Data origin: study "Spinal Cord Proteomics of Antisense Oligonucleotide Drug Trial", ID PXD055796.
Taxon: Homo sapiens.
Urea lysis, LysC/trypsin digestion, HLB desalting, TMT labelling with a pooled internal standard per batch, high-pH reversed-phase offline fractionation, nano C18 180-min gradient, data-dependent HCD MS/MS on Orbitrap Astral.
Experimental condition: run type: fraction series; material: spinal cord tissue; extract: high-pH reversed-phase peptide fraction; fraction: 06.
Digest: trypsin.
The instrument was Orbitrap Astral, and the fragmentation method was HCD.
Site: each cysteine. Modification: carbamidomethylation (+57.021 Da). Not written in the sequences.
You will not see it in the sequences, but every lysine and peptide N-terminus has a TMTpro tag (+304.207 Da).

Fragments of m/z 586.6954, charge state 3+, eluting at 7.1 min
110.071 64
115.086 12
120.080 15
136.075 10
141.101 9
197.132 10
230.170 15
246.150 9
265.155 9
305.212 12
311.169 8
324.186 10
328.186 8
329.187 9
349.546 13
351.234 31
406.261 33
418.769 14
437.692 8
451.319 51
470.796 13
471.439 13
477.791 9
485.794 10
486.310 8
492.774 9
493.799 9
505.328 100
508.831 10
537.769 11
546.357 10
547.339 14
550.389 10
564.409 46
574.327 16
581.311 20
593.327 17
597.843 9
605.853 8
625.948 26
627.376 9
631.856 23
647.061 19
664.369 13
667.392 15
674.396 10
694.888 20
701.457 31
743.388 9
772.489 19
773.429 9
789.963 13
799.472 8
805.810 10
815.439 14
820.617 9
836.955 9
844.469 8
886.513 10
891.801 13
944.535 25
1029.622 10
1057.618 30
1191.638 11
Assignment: TVPVADGLHLK
Reliability: 99%
Close rivals: -
Intensity explained: 45% | Cleavages seen: 8 of 10 | Source protein: N(G),N(G)-dimethylarginine dimethylaminohydrolase 1 (DDAH1, O94760) | Taxon: Homo sapiens | Precursor neutral mass: 1757.064 Da | Cleavage: one end was not made by the enzyme
Fragment matches:
m/z 110.071: immonium H
m/z 305.212: cleaved tag
m/z 351.234: y3(2+)
m/z 406.261: b1
m/z 451.319: y1
m/z 493.799: y6(2+)
m/z 505.328: b2
m/z 564.409: y2
m/z 597.843: b9(2+)
m/z 627.376: y9(2+)
m/z 701.457: b4
m/z 772.489: b5
m/z 944.535: b7
m/z 1029.622: a8
m/z 1057.618: b8